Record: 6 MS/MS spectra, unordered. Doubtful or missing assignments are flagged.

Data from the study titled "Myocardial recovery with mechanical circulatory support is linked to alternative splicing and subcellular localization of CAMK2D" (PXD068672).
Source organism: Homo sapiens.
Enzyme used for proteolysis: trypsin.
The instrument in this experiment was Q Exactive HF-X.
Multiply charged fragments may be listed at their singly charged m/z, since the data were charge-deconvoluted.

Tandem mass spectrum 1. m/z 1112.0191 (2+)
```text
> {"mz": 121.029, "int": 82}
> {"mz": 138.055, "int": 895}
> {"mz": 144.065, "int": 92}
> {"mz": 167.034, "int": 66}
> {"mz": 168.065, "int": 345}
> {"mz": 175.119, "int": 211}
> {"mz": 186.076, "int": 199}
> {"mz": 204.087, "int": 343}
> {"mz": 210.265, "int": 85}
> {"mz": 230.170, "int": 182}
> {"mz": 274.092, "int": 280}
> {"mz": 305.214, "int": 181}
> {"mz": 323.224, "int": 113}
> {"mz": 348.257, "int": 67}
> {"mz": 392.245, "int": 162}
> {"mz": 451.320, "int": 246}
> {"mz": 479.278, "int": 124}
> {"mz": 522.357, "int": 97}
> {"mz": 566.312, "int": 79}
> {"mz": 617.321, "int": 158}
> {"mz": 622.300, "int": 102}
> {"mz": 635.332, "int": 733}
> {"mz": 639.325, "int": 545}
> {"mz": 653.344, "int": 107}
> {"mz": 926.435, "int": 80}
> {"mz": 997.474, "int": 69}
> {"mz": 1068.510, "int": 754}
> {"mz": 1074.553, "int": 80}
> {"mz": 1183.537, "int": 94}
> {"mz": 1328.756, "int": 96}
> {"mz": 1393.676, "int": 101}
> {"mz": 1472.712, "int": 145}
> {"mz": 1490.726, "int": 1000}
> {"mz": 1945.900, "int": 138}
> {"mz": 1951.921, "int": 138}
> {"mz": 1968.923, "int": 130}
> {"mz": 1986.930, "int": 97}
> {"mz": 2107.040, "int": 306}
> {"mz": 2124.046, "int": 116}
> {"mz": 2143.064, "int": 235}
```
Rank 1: [TMTpro]-SSSS[Phospho]PPIDAASAEPYGFR
Confidence: secure
Lower-ranked matches: -
PTMs: a TMTpro tag on the N-terminus and phosphorylation on S4
Calculated monoisotopic mass: 2222.0217 Da
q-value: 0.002
Residues whose order the peaks leave open: P6-I7, S11-E13, P14-F17
Peaks accounted for: y1 (175.12), y5 (639.33), y8 (926.44), y9 (997.47), y10 (1068.51), y11 (1183.54), y13 (1393.68), y14 (1490.73), b1 (392.25), b2 (479.28), b3 (566.31), y5-NH3 (622.30), y14-H2O (1472.71), b4-H3PO4 (635.33), cleaved tag (305.21)

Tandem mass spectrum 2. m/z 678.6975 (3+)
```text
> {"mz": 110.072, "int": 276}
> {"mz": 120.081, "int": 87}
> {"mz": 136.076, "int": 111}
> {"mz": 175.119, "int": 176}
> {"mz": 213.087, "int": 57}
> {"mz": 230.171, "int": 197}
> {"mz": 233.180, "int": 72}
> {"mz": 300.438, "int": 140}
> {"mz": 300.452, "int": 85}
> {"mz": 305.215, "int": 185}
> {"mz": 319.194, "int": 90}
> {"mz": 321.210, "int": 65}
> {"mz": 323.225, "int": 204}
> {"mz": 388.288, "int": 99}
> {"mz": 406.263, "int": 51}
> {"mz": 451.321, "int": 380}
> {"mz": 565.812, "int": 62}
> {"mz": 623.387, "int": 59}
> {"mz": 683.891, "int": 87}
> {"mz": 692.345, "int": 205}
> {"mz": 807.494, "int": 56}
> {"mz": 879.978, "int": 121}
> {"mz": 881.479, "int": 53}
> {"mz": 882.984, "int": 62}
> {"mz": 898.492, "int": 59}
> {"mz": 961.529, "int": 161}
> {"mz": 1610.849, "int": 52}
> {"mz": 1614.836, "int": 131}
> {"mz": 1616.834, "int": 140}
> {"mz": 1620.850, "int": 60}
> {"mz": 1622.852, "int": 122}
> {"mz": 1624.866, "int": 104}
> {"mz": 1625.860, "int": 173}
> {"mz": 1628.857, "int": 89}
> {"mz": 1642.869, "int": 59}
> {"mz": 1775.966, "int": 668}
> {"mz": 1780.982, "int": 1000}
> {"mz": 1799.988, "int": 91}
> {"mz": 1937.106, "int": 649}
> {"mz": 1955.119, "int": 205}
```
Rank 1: [TMTpro]-EEEIRVS[Phospho]INEK[TMTpro]
Confidence: uncertain
Lower-ranked matches: -
Peaks accounted for: y1 (451.32), y4 (807.49), b3 (692.35), b5 (961.53), a1 (406.26), cleaved tag (305.22)

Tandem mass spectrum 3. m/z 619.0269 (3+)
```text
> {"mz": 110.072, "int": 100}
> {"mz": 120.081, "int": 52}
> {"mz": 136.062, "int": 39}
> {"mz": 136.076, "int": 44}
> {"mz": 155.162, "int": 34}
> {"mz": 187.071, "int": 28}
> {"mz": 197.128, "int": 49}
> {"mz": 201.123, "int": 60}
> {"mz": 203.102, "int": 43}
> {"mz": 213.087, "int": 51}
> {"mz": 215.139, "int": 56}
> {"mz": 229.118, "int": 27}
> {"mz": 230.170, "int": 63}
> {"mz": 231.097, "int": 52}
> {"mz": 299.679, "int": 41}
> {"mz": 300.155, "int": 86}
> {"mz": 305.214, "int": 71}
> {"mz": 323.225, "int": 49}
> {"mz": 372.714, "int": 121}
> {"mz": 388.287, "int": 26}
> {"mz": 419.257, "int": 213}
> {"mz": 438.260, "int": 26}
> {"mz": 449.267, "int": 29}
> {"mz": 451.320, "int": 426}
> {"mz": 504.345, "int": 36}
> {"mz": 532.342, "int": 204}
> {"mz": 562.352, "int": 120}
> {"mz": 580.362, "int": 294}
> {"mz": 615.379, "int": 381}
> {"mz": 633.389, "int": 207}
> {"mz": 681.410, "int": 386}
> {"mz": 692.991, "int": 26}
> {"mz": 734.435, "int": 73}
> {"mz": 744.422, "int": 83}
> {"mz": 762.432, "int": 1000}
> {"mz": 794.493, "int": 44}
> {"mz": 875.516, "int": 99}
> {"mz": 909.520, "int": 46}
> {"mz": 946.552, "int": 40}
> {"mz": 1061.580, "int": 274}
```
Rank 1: [TMTpro]-NITEIADLTQ[Deamidated]K[TMTpro]
Confidence: secure
Lower-ranked matches: -
PTMs: a TMTpro tag on the N-terminus, deamidation on Q10 and a TMTpro tag on K11
Calculated monoisotopic mass: 1854.0595 Da
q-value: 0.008
Residues whose order the peaks leave open: none
Peaks accounted for: y1 (451.32), y2 (580.36), y3 (681.41), y4 (794.49), y5 (909.52), b1 (419.26), b2 (532.34), b3 (633.39), b4 (762.43), b5 (875.52), b6 (946.55), b7 (1061.58), y2-H2O (562.35), b3-H2O (615.38), b4-H2O (744.42), a2 (504.35), a4 (734.44), internal AD (187.07), internal IT-H2O (197.13), internal DL-CO (201.12), internal TE-CO (203.10), internal TE-H2O (213.09), internal IT (215.14), internal DL (229.12), internal TE (231.10), internal IAD (300.16), cleaved tag (305.21)

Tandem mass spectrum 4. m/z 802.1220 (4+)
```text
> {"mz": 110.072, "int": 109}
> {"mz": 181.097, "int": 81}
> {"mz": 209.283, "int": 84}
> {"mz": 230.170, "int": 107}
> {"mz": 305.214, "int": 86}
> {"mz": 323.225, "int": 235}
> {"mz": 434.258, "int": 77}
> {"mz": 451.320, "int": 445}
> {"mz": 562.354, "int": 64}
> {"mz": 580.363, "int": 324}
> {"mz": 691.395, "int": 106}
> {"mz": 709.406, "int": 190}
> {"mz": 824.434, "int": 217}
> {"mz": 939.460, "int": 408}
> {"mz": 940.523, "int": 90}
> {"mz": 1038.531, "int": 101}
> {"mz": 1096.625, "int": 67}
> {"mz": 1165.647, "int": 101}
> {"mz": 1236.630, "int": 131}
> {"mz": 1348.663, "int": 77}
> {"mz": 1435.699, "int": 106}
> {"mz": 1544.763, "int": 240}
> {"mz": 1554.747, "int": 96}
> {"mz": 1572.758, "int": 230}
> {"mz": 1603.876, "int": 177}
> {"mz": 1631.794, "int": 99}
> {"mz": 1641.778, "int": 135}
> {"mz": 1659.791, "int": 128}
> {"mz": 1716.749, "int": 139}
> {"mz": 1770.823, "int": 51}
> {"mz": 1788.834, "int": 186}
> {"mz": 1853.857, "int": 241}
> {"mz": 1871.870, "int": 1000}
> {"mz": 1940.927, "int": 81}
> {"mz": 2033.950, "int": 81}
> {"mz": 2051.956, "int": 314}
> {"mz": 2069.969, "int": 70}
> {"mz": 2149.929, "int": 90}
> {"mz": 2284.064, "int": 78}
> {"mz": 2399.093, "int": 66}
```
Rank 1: [+304.2071]-SPEARPRC[+45.9877]TSHSET[+79.9663]PTVDDEEK[+304.2071]
Confidence: uncertain
Lower-ranked matches: [+304.2071]-S[+79.9663]PEARPRC[+45.9877]TSHSETPTVDDEEK[+304.2071] - outside chance; [+304.2071]-SPEARPRC[+45.9877]TSHS[+79.9663]ETPTVDDEEK[+304.2071] - outside chance
Positional isomers that this scan does not fully resolve.
Peaks accounted for (first sequence): y1 (451.32), y2 (580.36), y3 (709.41), y4 (824.43), y5 (939.46), y6 (1038.53), y8 (1236.63), b9 (1348.66), b10 (1435.70), b11 (1572.76), b12 (1659.79), b13 (1788.83), y2-H2O (562.35), y3-H2O (691.40), b11-H2O (1554.75), b12-H2O (1641.78), b13-H2O (1770.82), b14-H3PO4 (1871.87), b16-H3PO4 (2069.97), b16-H2O (2149.93), b18-H3PO4 (2284.06), b19-H3PO4 (2399.09), imm. H (110.07), cleaved tag (305.21)

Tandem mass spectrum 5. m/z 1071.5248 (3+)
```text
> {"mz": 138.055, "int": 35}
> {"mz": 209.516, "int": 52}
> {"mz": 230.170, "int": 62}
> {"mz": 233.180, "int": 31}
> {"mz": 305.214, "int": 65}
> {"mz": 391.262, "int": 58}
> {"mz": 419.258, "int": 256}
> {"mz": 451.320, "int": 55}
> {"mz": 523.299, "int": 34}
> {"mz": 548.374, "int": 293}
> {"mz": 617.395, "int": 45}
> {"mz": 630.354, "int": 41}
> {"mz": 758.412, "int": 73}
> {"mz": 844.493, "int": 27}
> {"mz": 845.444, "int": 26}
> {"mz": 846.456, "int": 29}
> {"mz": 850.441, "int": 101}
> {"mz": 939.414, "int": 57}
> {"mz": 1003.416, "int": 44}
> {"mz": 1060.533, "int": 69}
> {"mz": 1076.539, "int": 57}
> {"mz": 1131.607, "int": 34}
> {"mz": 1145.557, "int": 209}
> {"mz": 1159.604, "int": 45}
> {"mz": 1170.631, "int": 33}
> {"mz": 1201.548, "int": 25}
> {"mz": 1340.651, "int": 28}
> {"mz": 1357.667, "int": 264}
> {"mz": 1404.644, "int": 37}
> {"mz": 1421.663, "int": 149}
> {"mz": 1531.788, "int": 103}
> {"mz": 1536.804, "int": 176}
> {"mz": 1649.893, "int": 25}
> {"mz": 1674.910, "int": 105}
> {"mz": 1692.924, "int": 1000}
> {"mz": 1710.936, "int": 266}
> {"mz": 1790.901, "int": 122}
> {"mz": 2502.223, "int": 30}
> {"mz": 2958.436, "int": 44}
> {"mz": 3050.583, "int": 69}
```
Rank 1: [TMTpro]-NPNQSSQVM[Oxidation]DPPTARPTEPES[Phospho]PK[TMTpro] at M+1
Confidence: probable
Lower-ranked matches: -
PTMs: a TMTpro tag on the N-terminus, oxidation on M9, phosphorylation on S21 and a TMTpro tag on K23
Calculated monoisotopic mass: 3210.5514 Da
Residues whose order the peaks leave open: P2-N3, S6-Q7, M9-D10, P11-S21
Peaks accounted for: y1 (451.32), y2 (548.37), y13 (1790.90), b1 (419.26), b3 (630.35), b4 (758.41), b5 (845.44), b7 (1060.53), b8 (1159.60), b10 (1421.66), y3-H3PO4 (617.40), y8-H3PO4 (1170.63), y13-H3PO4 (1692.92), b10-CH4SO (1357.67), b10-NH3 (1404.64), a1 (391.26), a8 (1131.61), internal PPTAR (523.30), cleaved tag (305.21)

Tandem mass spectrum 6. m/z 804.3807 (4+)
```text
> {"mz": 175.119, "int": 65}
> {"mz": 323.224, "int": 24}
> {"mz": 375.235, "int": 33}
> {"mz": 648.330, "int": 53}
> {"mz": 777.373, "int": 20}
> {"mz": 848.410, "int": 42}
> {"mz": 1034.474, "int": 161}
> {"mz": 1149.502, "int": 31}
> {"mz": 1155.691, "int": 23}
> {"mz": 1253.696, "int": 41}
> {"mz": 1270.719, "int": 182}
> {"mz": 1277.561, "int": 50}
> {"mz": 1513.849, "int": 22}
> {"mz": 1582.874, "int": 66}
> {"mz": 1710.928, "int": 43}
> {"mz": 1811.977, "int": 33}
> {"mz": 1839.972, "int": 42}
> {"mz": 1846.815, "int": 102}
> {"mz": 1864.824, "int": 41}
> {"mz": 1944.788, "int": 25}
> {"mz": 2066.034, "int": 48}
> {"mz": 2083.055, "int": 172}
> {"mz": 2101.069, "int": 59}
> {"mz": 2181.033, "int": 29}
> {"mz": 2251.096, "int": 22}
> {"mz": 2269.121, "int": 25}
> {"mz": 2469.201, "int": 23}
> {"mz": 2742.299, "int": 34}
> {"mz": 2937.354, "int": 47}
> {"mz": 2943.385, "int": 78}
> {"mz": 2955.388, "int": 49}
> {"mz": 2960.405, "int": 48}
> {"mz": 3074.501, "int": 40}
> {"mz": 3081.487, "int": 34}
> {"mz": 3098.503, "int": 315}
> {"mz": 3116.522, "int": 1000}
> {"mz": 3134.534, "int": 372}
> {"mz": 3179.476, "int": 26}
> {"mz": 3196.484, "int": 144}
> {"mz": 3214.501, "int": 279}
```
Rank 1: [TMTpro]-RRPGAALEDSRS[Phospho]QEGAN[Deamidated]GEAESGELSR
Confidence: probable
Lower-ranked matches: -
PTMs: a TMTpro tag on the N-terminus, phosphorylation on S12 and deamidation on N17
Calculated monoisotopic mass: 3213.4972 Da
Residues whose order the peaks leave open: R1-E8, S10-R11, S12-E14, G15-A16, G18-E19, S22-E24, L25-S26
Peaks accounted for: y1 (175.12), y3 (375.24), y6 (648.33), y7 (777.37), y8 (848.41), y10 (1034.47), y11 (1149.50), y13 (1277.56), y18 (1944.79), b8 (1155.69), b9 (1270.72), b11 (1513.85), b17 (2181.03), y18-H3PO4 (1846.82), b9-NH3 (1253.70), b12-H3PO4 (1582.87), b13-H3PO4 (1710.93), b14-H3PO4 (1839.97), b17-H3PO4 (2083.06), b19-H3PO4 (2269.12), b21-H3PO4 (2469.20), b24-H3PO4 (2742.30), prec (3214.50)